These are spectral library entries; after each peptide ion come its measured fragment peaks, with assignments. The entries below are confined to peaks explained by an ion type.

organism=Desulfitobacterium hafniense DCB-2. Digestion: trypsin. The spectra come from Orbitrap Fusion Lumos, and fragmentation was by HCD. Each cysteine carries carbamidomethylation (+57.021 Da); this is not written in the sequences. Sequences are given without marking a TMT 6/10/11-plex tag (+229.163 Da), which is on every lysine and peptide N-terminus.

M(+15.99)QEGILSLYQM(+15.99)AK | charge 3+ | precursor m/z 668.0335
[136.076] 524 imm. Y
[230.171] 999 tag ion
[376.278] 596 y1
[447.315] 526 y2
[530.353] 410 y3-CH4SO
[594.351] 241 y3
[627.333] 198 b4-CH4SO
[658.412] 301 y4-CH4SO
[691.332] 517 b4
[740.417] 206 y11-H2O++
[804.416] 475 b5
[821.475] 187 y5-CH4SO
[853.503] 118 b6-CH4SO
[917.502] 107 b6
[940.534] 163 b7-CH4SO
[986.522] 322 b7-H2O
[1004.534] 148 b7
[1180.670] 129 y8-H2O
Match probability: 99%

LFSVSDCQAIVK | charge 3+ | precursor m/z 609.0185
[101.071] 53 imm. Q
[133.044] 199 imm. C(cam)
[185.057] 42 internal SD-H2O
[203.067] 104 internal SD
[230.171] 306 tag ion
[276.066] 57 internal DC
[289.098] 124 internal CQ
[315.261] 59 a1
[343.256] 188 b1
[376.278] 714 y1
[475.347] 999 y2
[490.325] 229 b2
[549.363] 43 a3
[559.347] 177 b3-H2O
[577.358] 524 b3
[588.431] 416 y3
[648.431] 108 a4
[658.416] 90 b4-H2O
[659.469] 283 y4
[676.427] 431 b4
[745.448] 45 b5-H2O
[763.459] 212 b5
[860.475] 47 b6-H2O
[878.486] 482 b6
[1010.522] 46 a7
[1038.517] 85 b7
Match probability: 99%

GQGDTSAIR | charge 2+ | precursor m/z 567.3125
[158.093] 178 y1-NH3
[175.120] 920 y1
[230.171] 385 tag ion
[259.198] 71 a1
[271.178] 248 y2-NH3
[287.193] 130 b1
[288.204] 79 y2
[387.257] 94 a2
[415.252] 151 b2
[446.274] 89 y4
[472.274] 99 b3
[547.322] 999 y5
[558.306] 99 precursor-H2O++
[587.301] 899 b4
[670.337] 77 b5-H2O
[688.349] 242 b5
[719.370] 120 y7
[747.386] 167 a6
[757.371] 282 b6-H2O
[775.381] 567 b6
[818.424] 298 a7
[828.408] 115 b7-H2O
[846.418] 671 b7
[959.501] 102 b8
Match probability: 99%